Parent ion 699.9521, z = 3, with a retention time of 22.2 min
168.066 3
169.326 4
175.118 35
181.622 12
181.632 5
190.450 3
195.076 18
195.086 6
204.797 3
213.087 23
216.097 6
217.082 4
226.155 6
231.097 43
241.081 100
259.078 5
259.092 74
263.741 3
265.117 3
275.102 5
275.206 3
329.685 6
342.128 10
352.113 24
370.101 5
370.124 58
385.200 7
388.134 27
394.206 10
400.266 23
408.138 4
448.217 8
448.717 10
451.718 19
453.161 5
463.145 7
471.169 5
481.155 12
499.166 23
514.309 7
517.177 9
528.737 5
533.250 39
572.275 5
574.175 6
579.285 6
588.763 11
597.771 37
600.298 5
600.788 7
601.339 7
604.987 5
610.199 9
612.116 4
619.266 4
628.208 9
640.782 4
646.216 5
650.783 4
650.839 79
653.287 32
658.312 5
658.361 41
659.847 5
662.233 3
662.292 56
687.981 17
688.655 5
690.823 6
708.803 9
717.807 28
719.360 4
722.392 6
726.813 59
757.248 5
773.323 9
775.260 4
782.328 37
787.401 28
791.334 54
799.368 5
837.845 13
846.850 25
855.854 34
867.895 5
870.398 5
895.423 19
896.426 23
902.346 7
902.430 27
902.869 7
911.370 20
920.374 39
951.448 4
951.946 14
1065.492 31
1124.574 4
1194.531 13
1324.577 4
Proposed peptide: EEEEEEEEYDEGSNPKR
P(correct): 99%
Could also be: none in contention
Mods: none; Molecular formula: C84H124N22O41; Calculated monoisotopic mass: 2096.8294 Da; Precursor error: +2.4 ppm; Bond coverage: 14 of 16; Observed mass: 2096.834 Da
Peaks accounted for:
241.081 b2-H2O
259.092 b2
726.813 y12^2
370.124 b3-H2O
662.292 y11^2
791.334 y13^2
231.097 a2
658.361 y6
920.374 y15^2
533.250 y9^2
597.771 y10^2
782.328 y13-H2O^2
175.118 y1
855.854 y14^2
653.287 y11-H2O^2
1065.492 y9
717.807 y12-H2O^2
787.401 y7
388.134 b3
902.430 y8
846.850 y14-H2O^2
400.266 y3
499.166 b4-H2O
911.370 y15-H2O^2
451.718 y8^2
1194.531 y10
588.763 y10-H2O^2
394.206 y7^2
628.208 b5-H2O
517.177 b4
514.309 y4
601.339 y5
385.200 y7-H2O^2
329.685 y6^2
226.155 int. PK
757.248 b6-H2O
646.216 b5
775.260 b6
408.138 int. EYD

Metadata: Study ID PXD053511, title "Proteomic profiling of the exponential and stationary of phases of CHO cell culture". The sample comes from Cricetulus griseus. Experimental condition: strain: CHO-K1GS (non-antibody producing); material: cell pellet; medium: CD FortiCHO with 4 mM L-glutamine; treatment: cycloheximide before harvest; dose: 100 µg/ml for 5 min; time: 96 h (exponential phase). Proteins were subjected to digestion with trypsin. Note that the data were acquired on Orbitrap Eclipse with HCD fragmentation.